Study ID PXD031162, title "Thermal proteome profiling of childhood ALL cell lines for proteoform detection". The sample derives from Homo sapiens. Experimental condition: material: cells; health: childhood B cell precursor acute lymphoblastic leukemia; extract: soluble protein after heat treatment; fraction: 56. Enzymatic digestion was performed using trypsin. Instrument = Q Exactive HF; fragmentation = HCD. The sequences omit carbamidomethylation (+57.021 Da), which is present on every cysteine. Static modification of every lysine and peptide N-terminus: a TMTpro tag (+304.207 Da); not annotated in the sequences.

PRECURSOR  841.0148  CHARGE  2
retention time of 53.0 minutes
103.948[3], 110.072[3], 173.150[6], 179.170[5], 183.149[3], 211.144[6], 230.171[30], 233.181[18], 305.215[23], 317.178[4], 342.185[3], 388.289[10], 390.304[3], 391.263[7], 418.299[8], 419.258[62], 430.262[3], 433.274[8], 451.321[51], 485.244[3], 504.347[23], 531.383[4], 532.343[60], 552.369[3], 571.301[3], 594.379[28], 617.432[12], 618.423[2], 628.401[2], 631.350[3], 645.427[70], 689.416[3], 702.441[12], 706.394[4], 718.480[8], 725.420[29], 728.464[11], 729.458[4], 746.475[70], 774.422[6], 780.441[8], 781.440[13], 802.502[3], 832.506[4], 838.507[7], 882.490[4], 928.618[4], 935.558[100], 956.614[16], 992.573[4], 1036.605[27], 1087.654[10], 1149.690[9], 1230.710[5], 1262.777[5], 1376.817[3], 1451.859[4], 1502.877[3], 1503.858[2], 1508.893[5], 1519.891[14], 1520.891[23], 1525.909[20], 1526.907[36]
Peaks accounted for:
451.321  y1
594.379  y2
725.420  y3
838.507  y4
935.558  y5
1036.605  y6
1149.690  y7
1262.777  y8
419.258  b1
532.343  b2
645.427  b3
746.475  b4
956.614  b6
1087.654  b7
1230.710  b8
628.401  b3-NH3
728.464  b4-H2O
391.263  a1
504.347  a2
617.432  a3
718.480  a4
928.618  a6
832.506  p-NH3++
183.149  int. PL-CO
211.144  int. PL
342.185  int. PLM
485.244  int. PLME[Methyl]
305.215  tag ion
Putative IDs:
  NLLTPLME[Methyl]K (fairly confident, 90%)
Modifications: methylation on E8
Error: +0.6 ppm
From protein: Exportin-T (XPOT, O43592)
Location: 619-627
Species: Homo sapiens
Observed mass: 1680.015 Da